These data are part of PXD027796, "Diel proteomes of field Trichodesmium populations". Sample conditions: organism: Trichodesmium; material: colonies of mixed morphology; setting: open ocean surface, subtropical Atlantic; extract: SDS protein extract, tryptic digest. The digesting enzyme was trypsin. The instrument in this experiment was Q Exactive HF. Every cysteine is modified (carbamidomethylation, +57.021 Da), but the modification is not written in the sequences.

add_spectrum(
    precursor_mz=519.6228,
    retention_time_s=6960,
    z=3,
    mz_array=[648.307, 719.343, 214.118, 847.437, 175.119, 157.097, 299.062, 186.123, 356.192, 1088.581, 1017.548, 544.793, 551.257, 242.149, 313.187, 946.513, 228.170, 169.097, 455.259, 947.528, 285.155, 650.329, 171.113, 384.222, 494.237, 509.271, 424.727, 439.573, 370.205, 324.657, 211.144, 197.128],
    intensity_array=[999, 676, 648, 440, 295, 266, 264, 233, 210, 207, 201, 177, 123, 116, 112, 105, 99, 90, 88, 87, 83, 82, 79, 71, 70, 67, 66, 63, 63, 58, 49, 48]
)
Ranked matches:
* GVVNVAAVKAPGFGDR 99%
Mods: none | Error: -0.3 ppm | Share of listed intensity explained: 88% | Bonds covered: 11 of 15 | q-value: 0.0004 | Observed mass: 1555.847 Da | Order taken from the database: G1-V2, V3-N4, F13-D15
Ions assigned: y6 648.307 | y7 719.343 | int(VN) 214.118 | y8 847.437 | y1 175.119 | b2 157.097 | int(VN-CO) 186.123 | int(NVAA) 356.192 | y11 1088.581 | y10 1017.548 | y11(2+) 544.793 | y5 551.257 | int(VAA) 242.149 | int(VVN) 313.187 | y9 946.513 | a3 228.170 | int(AP) 169.097 | int(NVA) 285.155 | int(VA) 171.113 | int(VNVA) 384.222 | y4 494.237 | y10(2+) 509.271 | b4 370.205 | y6(2+) 324.657